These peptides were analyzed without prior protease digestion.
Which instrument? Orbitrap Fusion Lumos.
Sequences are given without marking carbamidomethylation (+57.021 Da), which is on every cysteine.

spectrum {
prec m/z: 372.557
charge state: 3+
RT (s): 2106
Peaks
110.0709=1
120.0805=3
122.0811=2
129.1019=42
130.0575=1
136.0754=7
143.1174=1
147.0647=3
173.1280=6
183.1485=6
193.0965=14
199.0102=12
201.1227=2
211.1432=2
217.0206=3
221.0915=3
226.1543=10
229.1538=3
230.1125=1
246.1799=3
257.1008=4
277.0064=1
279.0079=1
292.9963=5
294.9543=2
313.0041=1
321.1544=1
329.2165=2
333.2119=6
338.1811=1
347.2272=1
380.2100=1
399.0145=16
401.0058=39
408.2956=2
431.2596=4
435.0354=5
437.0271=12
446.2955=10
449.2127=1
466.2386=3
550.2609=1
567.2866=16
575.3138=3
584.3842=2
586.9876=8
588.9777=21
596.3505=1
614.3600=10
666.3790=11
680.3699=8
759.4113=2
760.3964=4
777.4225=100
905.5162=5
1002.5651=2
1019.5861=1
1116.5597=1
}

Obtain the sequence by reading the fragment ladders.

From precursor m/z 372.557 and charge 3+, the neutral mass comes to 1114.649 Da.

Beginning at water plus a proton (19.018), read the y ions from the C-terminus:
y2 338.1811: +319.1633 = a mass that would fit R + Y
y3 466.2386: +128.0575 = Q
y4 567.2866: +101.0480 = T
y5 680.3699: +113.0833 = L/I
y6 777.4225: +97.0526 = P
y7 905.5162: +128.0937 = K
y8 1002.5651: +97.0489 = P
Delta (MH+ - last y): 113.09 = L/I

The steps fix LPKPLTQ<319.1633>, where a mass stands for residues that they leave open. L = Leu or Ile.

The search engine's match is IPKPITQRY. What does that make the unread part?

RY weighs 319.164, for the gap of 319.1633.
Total: 1114.650 Da calculated, 1114.649 Da from the precursor.

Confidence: 0.99
Explained peaks: imm. Y = 136.0754; a2 = 183.1485; b2 = 211.1432; y2-NH3 = 321.1544; y2 = 338.1811; y6-H2O 2+ = 380.2100; y3-NH3 = 449.2127; y3 = 466.2386; y4-NH3 = 550.2609; y4 = 567.2866; int(PITQR) = 596.3505; y5 = 680.3699; y6-H2O = 759.4113; y6-NH3 = 760.3964; y6 = 777.4225; y7 = 905.5162; y8 = 1002.5651